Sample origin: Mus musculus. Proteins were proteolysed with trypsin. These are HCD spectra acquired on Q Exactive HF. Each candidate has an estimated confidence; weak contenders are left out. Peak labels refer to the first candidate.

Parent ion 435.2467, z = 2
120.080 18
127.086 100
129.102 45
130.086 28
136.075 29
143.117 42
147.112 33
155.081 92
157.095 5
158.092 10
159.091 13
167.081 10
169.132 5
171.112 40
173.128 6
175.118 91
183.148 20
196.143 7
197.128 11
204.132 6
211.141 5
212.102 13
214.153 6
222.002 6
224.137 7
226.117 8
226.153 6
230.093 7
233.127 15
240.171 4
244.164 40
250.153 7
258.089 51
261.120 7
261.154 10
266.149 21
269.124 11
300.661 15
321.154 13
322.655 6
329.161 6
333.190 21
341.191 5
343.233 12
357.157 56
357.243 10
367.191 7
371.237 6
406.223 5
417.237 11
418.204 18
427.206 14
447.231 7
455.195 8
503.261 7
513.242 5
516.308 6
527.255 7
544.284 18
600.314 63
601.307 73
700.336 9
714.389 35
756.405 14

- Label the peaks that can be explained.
  147.112 -> y1 +K | 244.164 -> y2 +P | 343.233 -> y3 +V | 503.261 -> y4 +C(+57.02) | 600.314 -> y5 +P | 300.661 -> y5++ | 756.405 -> y7 +GV | 171.112 -> b2 +LG | 129.102 -> y1-H2O | 130.086 -> y1-NH3 | 226.153 -> y2-H2O | 143.117 -> a2 | 357.157 -> int VPC(+57.02)

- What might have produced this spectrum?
  LGVPC(+57.02)VPK [confident]
Likely also present: GPLGPNWK (2+), giving 155.081 -> b2 | 333.190 -> y2 | 447.231 -> y3 | 544.284 -> y4 | 601.307 -> y5 | 714.389 -> y6